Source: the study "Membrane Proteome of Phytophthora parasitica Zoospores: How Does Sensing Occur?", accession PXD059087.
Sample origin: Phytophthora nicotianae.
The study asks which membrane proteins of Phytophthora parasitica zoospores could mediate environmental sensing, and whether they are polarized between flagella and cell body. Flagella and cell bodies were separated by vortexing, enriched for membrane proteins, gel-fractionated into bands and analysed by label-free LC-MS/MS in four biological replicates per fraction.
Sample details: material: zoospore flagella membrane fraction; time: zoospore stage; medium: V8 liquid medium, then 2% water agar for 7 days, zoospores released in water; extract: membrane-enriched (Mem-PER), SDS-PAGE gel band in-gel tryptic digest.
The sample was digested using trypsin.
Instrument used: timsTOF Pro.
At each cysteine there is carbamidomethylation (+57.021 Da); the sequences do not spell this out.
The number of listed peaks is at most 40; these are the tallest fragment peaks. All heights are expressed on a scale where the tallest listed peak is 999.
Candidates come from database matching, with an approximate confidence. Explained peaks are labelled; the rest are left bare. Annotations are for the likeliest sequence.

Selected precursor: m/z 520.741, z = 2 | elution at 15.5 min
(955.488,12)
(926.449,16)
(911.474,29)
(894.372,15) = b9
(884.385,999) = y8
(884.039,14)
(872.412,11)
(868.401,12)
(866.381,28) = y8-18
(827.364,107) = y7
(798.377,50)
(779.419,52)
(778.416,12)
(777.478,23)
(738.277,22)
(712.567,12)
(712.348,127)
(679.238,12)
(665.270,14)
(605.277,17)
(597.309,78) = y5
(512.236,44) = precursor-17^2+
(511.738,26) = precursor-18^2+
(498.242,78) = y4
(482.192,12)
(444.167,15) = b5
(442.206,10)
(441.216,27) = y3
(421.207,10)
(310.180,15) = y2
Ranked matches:
1. GVGDDVGMYK - 99%
Modifications: none; Elemental formula: C44H69N11O16S; Calculated monoisotopic mass: 1039.4644 Da; Intensity explained: 75%; Backbone bonds with an ion: 7 of 9; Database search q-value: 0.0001; Order not fixed by the main ion series: G1-V2